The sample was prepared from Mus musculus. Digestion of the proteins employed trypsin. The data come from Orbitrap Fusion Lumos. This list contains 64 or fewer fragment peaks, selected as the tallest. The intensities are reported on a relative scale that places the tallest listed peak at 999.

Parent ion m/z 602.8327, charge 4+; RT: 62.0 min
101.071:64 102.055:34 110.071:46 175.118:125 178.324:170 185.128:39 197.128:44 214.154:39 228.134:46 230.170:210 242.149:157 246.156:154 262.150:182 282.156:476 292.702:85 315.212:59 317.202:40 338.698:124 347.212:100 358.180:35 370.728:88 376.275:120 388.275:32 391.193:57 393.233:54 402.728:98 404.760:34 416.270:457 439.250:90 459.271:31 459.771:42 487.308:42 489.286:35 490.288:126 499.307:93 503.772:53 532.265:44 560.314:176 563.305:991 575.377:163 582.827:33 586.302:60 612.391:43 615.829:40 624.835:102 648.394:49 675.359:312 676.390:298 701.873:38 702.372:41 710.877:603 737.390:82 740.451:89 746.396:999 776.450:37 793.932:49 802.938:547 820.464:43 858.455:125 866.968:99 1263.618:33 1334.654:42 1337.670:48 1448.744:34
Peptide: [+229.1629]-SVM[+15.9949]LQIAATELEK[+229.1629]EESR
Confidence in the match: 99%
Other candidates: -
PTMs: a TMT 6/10/11-plex tag on the N-terminus, oxidation on M3 and a TMT 6/10/11-plex tag on K13 | Chemical formula: C97[13C]8H180N24[15N]2O35S | Cleavages seen: 15 of 16 | Protein: Troponin I, fast skeletal muscle (Tnni2, P13412) | Organism: Mus musculus
Assigned peaks:
y(11)++ 746.396
b(3) 563.305
y(10)++ 710.877
y(12)++ 802.938
b(2) 416.270
y(9)++ 675.359
b(4) 676.390
whole tag 230.170
y(2) 262.150
y(7)++ 560.314
internal LQ 242.149
y(1) 175.118
y(13)-NH3++ 858.455
y(8)++ 624.835
y(13)++ 866.968
b(3)-CH4SO 499.307
y(5)++ 439.250
b(5)-CH4SO 740.451
y(11)-H2O++ 737.390
immonium Q 101.071
y(3) 391.193
y(6)++ 503.772
a(4) 648.394
y(12)-H2O++ 793.932
b(4)-CH4SO 612.391
internal EK[+229.1629] 487.308
y(10)-H2O++ isotope 702.372
b(1) 317.202
y(8)-H2O++ 615.829
internal IA 185.128
internal LQ-CO 214.154
y(10)-H2O++ 701.873
immonium E 102.055
a(2) 388.275